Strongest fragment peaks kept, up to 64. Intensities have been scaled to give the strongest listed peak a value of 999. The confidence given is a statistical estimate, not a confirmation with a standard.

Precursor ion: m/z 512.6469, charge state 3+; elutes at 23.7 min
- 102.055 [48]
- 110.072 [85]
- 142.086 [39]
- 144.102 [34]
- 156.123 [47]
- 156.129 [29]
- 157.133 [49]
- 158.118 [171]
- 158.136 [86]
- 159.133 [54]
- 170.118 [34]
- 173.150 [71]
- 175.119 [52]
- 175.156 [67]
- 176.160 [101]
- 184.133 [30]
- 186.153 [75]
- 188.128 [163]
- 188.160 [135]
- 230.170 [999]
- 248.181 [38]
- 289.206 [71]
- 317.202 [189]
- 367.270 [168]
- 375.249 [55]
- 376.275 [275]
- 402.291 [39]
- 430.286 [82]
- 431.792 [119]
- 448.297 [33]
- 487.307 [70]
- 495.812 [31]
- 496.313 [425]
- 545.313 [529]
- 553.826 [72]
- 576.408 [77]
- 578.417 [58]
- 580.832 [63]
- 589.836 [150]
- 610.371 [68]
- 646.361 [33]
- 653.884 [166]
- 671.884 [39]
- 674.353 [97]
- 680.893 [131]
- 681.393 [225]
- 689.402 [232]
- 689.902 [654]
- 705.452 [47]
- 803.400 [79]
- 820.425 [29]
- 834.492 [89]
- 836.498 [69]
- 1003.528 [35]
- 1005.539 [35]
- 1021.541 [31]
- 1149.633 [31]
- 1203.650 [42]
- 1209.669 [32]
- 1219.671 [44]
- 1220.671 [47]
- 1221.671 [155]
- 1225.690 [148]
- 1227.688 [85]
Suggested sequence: (tmt)-SLDEEK(tmt)K(tmt) (99%)
Modified residues: a TMT 6/10/11-plex tag on the N-terminus, a TMT 6/10/11-plex tag on K6 and a TMT 6/10/11-plex tag on K7; Molecular formula: C59[13C]12H121N12[15N]3O21; Calculated monoisotopic mass: 1534.9175 Da; Bond coverage: 6 of 6; Observed mass: 1534.919 Da; Order not shown by the fragments: none
Fragment annotation: 102.055 [E immonium], 230.170 [cleaved tag], 289.206 [a1+], 317.202 [b1+], 367.270 [y2++], 376.275 [y1+], 402.291 [a2+], 430.286 [b2+], 431.792 [y3++], 487.307 [y4-H2O++], 496.313 [y4++], 545.313 [b3+], 553.826 [y5++], 580.832 [b6++], 610.371 [y6++], 646.361 [a4+], 674.353 [b4+], 803.400 [b5+]

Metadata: In terms of species, the sample is from Mus musculus. The digestion used trypsin. Mass spectrometer: Q Exactive. Fragmentation method: HCD.